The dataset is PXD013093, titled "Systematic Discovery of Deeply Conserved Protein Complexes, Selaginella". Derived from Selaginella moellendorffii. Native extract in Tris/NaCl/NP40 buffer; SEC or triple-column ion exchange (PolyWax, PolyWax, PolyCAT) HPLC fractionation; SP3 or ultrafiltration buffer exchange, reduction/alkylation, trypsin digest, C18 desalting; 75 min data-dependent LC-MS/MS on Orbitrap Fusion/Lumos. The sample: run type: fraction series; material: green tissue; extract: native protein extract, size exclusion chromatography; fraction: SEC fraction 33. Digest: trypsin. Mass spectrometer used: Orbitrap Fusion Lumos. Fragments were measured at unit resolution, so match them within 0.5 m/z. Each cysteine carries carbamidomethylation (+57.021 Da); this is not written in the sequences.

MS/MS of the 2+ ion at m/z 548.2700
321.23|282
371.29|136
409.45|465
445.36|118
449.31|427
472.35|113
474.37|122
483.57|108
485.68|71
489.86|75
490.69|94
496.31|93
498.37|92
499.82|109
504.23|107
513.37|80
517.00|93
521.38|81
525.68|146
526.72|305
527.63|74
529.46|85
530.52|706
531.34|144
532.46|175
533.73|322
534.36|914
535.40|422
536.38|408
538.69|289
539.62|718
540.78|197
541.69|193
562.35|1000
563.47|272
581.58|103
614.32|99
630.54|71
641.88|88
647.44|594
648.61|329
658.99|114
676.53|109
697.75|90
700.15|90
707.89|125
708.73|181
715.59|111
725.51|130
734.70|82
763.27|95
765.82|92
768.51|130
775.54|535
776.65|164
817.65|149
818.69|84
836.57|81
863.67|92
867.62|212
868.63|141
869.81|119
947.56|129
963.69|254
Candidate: AVEAYLQSTN - probable, 95%
Chemical formula: C47H74N12O18; Mass error: +1.0 ppm; Bonds covered: 4 of 9; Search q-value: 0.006; Precursor neutral mass: 1094.525 Da
Matched peaks: y3 at 321.23; b4 at 371.29; y4 at 449.31; b5 at 534.36; b5 isotope at 535.40; prec-H2O++ at 539.62; y5 at 562.35; y5 isotope at 563.47; b6-NH3 at 630.54; b6 at 647.44; b6 isotope at 648.61; y6 at 725.51; b7 at 775.54; b7 isotope at 776.65